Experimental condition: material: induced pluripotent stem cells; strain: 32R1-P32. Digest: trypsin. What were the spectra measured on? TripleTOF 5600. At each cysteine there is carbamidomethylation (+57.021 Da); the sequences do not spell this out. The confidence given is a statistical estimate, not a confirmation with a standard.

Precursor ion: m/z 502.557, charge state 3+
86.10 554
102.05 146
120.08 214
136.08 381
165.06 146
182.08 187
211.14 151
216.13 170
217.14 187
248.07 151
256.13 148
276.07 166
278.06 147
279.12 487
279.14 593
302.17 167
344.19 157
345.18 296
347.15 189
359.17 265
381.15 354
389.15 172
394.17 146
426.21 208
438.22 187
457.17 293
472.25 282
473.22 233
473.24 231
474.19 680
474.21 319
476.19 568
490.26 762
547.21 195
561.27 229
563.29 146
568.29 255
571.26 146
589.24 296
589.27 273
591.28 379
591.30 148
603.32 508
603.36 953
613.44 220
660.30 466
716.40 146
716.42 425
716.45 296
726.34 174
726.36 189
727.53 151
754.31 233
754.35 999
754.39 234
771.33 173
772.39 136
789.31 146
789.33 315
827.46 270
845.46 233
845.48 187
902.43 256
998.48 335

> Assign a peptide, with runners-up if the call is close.
1. DAGHPLYPFNDPY (99%)

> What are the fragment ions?
86.10 [imm L/I]; 120.08 [imm F]; 136.08 [imm Y]; 182.08 [y1]; 279.14 [y2]; 381.15 [b4]; 426.21 [b8(2+)]; 571.26 [internal PFNDP]; 591.30 [b6]; 660.30 [y11(2+)]; 726.36 [a7]; 754.35 [b7]; 998.48 [b9]